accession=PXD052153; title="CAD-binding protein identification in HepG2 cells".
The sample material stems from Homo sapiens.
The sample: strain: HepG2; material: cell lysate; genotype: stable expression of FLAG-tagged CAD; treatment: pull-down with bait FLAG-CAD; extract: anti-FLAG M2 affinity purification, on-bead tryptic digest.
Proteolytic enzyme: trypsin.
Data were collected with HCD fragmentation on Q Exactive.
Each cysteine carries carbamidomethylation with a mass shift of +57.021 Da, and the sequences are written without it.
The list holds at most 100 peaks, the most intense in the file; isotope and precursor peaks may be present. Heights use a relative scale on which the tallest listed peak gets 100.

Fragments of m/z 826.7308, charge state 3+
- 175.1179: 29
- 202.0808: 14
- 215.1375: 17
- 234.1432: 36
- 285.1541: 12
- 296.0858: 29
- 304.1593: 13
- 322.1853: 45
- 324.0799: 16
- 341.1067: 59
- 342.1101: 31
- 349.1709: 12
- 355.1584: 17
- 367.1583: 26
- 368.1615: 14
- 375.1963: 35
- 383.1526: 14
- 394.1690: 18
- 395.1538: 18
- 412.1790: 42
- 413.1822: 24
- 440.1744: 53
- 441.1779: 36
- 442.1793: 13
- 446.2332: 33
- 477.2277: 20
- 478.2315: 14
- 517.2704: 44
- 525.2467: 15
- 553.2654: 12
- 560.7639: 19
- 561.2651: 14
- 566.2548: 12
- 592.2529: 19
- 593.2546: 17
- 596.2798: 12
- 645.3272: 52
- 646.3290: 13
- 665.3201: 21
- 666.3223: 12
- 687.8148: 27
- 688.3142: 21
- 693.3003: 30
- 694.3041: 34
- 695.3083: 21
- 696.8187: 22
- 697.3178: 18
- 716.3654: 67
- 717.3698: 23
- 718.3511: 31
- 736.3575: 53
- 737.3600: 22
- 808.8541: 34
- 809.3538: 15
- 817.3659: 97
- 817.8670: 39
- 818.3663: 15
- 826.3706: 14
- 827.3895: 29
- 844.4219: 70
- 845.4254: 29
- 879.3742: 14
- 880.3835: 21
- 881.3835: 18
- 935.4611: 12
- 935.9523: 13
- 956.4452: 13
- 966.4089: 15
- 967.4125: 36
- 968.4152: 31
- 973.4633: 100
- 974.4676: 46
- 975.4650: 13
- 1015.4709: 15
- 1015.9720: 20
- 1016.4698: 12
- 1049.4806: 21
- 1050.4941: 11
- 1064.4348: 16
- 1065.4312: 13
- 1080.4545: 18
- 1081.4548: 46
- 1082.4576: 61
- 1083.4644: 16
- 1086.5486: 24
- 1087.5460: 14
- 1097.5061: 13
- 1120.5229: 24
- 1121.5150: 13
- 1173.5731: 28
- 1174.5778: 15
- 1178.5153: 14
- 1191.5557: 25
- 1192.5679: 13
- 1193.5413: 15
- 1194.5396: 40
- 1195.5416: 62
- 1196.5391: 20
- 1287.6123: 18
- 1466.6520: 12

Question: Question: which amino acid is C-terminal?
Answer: Arginine, i.e. R.

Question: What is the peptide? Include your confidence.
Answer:
1. EIGEHVAPSEAANSLEQAQAAAER, 99%

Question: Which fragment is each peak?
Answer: y1 175.1179, int NS 202.0808, a2 215.1375, y2 304.1593, y3 375.1963, y4 446.2332, y5 517.2704, b10^2 525.2467, b11^2 560.7639, b11^2 iso1 561.2651, b5 566.2548, b12^2 596.2798, y6 645.3272, y6 iso1 646.3290, b6 665.3201, b6 iso1 666.3223, b14-18^2 687.8148, b14-18^2 iso1 688.3142, b14^2 696.8187, b14^2 iso1 697.3178, y7 716.3654, y7 iso1 717.3698, b7-18 718.3511, b7 736.3575, b7 iso1 737.3600, y8 844.4219, y8 iso1 845.4254, y9-17 956.4452, y9 973.4633, y9 iso1 974.4676, y9 iso2 975.4650, b10 1049.4806, y10 1086.5486, y10 iso1 1087.5460, b11 1120.5229, y11 1173.5731, y11 iso1 1174.5778, b12 1191.5557, b12 iso1 1192.5679, y12 1287.6123

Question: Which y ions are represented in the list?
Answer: y1, y2, y3, y4, y5, y6, y7, y8, y9, y10, y11 and y12.

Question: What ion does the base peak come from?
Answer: m/z 973.4633 represents y9, namely the last 9 residues (EQAQAAAER), charge 1+.

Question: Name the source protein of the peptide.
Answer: Multifunctional protein CAD (CAD, P27708), residues 524 to 547.